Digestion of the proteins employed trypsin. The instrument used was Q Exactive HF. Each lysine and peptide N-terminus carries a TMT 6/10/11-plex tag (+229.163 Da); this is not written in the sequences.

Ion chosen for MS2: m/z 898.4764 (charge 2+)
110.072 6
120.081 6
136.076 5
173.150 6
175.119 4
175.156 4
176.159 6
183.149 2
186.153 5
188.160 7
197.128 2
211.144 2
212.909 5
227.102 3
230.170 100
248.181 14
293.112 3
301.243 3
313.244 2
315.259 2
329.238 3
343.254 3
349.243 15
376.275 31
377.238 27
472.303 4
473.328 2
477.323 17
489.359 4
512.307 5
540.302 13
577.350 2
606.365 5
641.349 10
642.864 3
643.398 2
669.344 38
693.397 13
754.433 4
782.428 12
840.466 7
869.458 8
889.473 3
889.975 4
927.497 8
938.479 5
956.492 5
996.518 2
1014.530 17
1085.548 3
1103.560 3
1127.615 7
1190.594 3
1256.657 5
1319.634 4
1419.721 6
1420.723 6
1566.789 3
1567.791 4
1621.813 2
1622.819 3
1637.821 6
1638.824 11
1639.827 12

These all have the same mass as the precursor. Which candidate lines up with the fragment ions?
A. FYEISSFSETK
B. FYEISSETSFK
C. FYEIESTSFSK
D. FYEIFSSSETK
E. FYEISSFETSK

The answer is A, FYEISSFSETK.

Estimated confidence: 0.99
Fragment matches: {"230.170": "intact tag", "669.344": "b3", "376.275": "y1", "377.238": "b1", "477.323": "y2", "1014.530": "y7", "349.243": "a1", "693.397": "y4", "540.302": "b2", "782.428": "b4", "641.349": "a3", "869.458": "b5", "927.497": "y6", "840.466": "y5", "1127.615": "y8", "120.081": "F immonium", "1420.723": "y10 M+1", "1419.721": "y10", "1256.657": "y9", "606.365": "y3", "136.076": "Y immonium", "956.492": "b6", "938.479": "b6-H2O", "512.307": "a2", "1319.634": "b9", "889.975": "precursor-H2O 2+ M+1", "754.433": "a4", "1103.560": "b7", "1085.548": "b7-H2O", "293.112": "int. YE", "889.473": "precursor-H2O 2+", "1190.594": "b8", "996.518": "y7-H2O"}